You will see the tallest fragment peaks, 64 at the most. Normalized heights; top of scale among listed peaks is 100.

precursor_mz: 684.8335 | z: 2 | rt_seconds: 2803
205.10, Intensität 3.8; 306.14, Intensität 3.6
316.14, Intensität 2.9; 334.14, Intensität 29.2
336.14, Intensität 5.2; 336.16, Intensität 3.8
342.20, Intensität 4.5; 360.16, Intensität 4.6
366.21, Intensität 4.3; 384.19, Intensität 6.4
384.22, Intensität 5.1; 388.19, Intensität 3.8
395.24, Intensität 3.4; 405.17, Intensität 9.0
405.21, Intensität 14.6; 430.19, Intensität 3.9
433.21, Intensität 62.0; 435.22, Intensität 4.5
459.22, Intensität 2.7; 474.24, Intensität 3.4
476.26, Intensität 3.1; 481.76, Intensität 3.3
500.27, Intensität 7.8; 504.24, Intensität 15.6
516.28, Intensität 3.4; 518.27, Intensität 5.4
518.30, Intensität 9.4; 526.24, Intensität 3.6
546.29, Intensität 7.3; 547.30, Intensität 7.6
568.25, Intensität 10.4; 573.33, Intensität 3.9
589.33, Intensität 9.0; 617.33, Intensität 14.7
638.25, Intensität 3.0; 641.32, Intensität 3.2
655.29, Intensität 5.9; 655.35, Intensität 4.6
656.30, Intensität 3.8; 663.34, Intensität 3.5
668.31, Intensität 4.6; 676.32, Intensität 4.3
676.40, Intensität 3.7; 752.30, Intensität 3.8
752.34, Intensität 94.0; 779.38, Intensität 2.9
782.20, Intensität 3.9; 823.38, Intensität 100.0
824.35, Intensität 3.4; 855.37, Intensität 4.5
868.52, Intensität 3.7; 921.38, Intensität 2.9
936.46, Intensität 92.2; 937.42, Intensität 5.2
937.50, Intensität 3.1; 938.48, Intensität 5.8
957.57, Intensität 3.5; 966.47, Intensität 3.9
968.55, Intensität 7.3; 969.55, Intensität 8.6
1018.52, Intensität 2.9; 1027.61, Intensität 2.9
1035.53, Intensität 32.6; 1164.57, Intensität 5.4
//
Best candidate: GFEVIAPSMFDR (confidence 65%) / GFEVLAPSMFDR (confidence 35%)
Measured neutral mass: 1367.652 Da
Annotation for the leading candidate: 823.38 -> y7; 752.34 -> y6; 936.46 -> y8; 433.21 -> b4; 1035.53 -> y9; 334.14 -> b3; 617.33 -> b6; 405.21 -> a4; 568.25 -> y4; 518.30 -> a5; 589.33 -> a6; 546.29 -> b5; 655.29 -> y5; 518.27 -> y9++; 1164.57 -> y10; 342.20 -> internal EVI; 676.32 -> p-NH3++; 205.10 -> b2; 306.14 -> a3; 638.25 -> y5-NH3

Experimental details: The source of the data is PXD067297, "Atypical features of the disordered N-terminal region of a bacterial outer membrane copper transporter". Taxonomy: Caulobacter vibrioides NA1000. The digest was prepared with trypsin. Acquisition was done on timsTOF Pro.